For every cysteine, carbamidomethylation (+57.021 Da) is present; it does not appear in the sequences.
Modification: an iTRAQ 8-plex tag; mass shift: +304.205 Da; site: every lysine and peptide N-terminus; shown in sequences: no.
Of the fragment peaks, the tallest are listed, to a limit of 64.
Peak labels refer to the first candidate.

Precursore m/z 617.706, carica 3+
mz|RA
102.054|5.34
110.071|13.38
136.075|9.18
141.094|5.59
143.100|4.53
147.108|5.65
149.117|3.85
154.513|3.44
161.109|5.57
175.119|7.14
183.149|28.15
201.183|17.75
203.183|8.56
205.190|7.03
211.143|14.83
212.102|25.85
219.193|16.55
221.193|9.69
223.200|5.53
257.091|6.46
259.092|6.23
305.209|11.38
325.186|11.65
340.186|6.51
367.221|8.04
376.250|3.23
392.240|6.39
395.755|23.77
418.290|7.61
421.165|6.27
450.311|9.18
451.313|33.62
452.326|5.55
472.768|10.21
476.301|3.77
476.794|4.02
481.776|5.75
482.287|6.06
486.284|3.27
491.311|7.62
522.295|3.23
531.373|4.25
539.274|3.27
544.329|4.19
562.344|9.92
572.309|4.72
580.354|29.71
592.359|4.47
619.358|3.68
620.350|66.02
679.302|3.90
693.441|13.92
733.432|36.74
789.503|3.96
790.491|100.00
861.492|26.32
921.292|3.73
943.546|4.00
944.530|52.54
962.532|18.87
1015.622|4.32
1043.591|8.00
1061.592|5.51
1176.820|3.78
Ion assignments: 790.49 is y4 | 620.35 is b3 | 944.53 is b7-H2O | 733.43 is b4 | 451.31 is y1 | 580.35 is y2 | 183.15 is internal-PL-CO | 861.49 is b6 | 395.76 is y4(2+) | 962.53 is b7 | 211.14 is internal-PL | 693.44 is y3 | 305.21 is whole tag | 562.34 is y2-H2O | 1043.59 is b8-H2O | 491.31 is b2 | 340.19 is internal-PLE | 392.24 is b1 | 1061.59 is b8 | 102.05 is immonium E | 592.36 is a3
Plausible peptides:
1. SVELGATVPLEK: 99%
Calculated monoisotopic mass: 1850.0974 Da
Matched intensity: 63%
Bonds covered: 10 of 11
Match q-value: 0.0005
Protein: CRAL-TRIO domain-containing protein (PTTT1_LOCUS50672, A0A8J9SWZ4)
Position in protein: 96-107

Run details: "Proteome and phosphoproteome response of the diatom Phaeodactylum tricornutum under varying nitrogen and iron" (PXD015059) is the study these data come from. The sample is from Phaeodactylum tricornutum. Sample details: material: cells. Digestion of the proteins employed trypsin. MS/MS acquired on LTQ Orbitrap Velos.